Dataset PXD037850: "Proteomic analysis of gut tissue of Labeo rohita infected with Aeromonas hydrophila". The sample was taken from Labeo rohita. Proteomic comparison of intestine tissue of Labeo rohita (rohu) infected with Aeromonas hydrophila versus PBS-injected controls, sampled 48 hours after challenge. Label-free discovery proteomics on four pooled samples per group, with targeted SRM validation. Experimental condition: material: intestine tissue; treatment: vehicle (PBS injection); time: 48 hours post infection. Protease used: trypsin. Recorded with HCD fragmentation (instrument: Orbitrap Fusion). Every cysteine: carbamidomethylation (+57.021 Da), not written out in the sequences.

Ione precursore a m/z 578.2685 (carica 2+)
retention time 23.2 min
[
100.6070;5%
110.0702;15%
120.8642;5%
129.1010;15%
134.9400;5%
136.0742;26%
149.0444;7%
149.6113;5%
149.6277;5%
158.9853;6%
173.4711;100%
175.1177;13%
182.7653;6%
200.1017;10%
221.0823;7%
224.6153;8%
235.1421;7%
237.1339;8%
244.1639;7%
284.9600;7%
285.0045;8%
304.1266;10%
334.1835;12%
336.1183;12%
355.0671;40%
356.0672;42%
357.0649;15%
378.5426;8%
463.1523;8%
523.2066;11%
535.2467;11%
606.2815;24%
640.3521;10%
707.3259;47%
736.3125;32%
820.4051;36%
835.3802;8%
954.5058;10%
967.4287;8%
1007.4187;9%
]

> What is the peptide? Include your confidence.
TSM(ox)LTAESGSR
Confidence in the match: firm

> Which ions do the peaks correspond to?
* 175.1177 = y1+
* 535.2467 = y5+
* 606.2815 = y6+
* 707.3259 = y7+
* 820.4051 = y8+
* 967.4287 = y9+
* 336.1183 = b3+